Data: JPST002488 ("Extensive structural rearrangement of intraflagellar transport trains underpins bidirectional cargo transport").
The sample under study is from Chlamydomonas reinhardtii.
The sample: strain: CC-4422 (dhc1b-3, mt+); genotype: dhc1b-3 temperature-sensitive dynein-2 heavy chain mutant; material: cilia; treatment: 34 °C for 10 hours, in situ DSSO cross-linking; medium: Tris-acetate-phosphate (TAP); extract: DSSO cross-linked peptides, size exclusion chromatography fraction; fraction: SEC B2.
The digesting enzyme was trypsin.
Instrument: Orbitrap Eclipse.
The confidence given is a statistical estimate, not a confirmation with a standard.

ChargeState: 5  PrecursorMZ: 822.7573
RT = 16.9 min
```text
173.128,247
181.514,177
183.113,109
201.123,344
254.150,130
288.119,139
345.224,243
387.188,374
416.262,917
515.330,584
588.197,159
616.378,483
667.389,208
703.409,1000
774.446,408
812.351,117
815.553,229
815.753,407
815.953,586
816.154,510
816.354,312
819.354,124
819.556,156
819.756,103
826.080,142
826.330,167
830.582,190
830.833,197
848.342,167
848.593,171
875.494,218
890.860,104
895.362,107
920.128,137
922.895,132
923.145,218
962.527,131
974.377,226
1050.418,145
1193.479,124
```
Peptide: VTADPMDEDMPSPPARHEPMDHDMSDNESTASTVAVAR
Reliability: 0.90
Lower-ranked matches: none
Modifications: none; Elemental formula: C166H261N49O65S4; Theoretical neutral mass: 4108.7507 Da; Error: -0.1 ppm; Matched intensity: 57%; Backbone bonds with an ion: 11 of 37; Measured neutral mass: 4108.750 Da
Annotated peaks:
```text
173.128,247 "a2"
181.514,177 "unknown"
183.113,109 "b2-H2O"
201.123,344 "b2"
254.150,130 "b3-H2O"
288.119,139 "internal TAD"
345.224,243 "y3"
387.188,374 "b4"
416.262,917 "y4"
515.330,584 "y5"
588.197,159 "internal PMDED"
616.378,483 "y6"
667.389,208 "unknown"
703.409,1000 "y7"
774.446,408 "y8"
812.351,117 "unknown"
815.553,229 "unknown"
815.753,407 "unknown"
815.953,586 "unknown"
816.154,510 "unknown"
816.354,312 "unknown"
819.354,124 "precursor-NH3^5"
819.556,156 "precursor-NH3^5+i"
819.756,103 "precursor-NH3^5+2i"
826.080,142 "unknown"
826.330,167 "unknown"
830.582,190 "unknown"
830.833,197 "unknown"
848.342,167 "unknown"
848.593,171 "unknown"
875.494,218 "y9"
890.860,104 "unknown"
895.362,107 "unknown"
920.128,137 "unknown"
922.895,132 "unknown"
923.145,218 "unknown"
962.527,131 "y10"
974.377,226 "b9"
1050.418,145 "unknown"
1193.479,124 "unknown"
```